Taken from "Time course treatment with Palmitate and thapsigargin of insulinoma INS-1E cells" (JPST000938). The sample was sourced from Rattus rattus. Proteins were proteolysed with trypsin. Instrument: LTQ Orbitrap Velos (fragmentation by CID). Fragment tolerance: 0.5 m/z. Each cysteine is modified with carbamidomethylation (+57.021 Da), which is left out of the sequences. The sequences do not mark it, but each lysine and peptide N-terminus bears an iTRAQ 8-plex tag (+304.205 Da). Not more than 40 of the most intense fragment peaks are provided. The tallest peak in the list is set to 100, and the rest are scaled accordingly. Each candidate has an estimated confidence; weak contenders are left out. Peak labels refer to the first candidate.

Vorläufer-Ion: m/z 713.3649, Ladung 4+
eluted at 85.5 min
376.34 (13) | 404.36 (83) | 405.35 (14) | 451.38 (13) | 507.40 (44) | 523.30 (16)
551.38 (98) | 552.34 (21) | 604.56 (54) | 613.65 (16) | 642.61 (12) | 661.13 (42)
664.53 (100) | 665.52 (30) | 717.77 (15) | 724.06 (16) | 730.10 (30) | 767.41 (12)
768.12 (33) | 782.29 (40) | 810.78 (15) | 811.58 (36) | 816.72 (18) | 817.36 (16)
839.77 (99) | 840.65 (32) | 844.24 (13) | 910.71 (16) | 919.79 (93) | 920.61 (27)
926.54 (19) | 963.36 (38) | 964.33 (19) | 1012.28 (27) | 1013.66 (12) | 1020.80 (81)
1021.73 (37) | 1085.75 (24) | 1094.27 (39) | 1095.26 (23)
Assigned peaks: 604.56: y10^2; 661.13: y11^2 +I; 717.77: y12^2 +L; 782.29: y13^2 +E; 839.77: y14^2 +D; 919.79: y15^2 +C; 963.36: y16^2 +S; 1020.80: y17^2 +D; 1094.27: y18^2 +M[Oxidation]; 404.36: b1 +V; 551.38: b2 +F; 664.53: b3 +I; 811.58: b4 +M[Oxidation]; 926.54: b5 +D; 1013.66: b6 +S; 910.71: y15-H2O^2; 376.34: a1; 405.35: b1 13C; 552.34: b2 13C; 665.52: b3 13C
What it could be:
  VFIM[Oxidation]DSCDELIPEYLNFIRGV, probability 0.99
Bonds covered: 11 of 20
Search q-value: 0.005
From protein: Heat shock protein HSP 90-beta (Hsp90ab1, P34058)
Specificity: one end was not made by the enzyme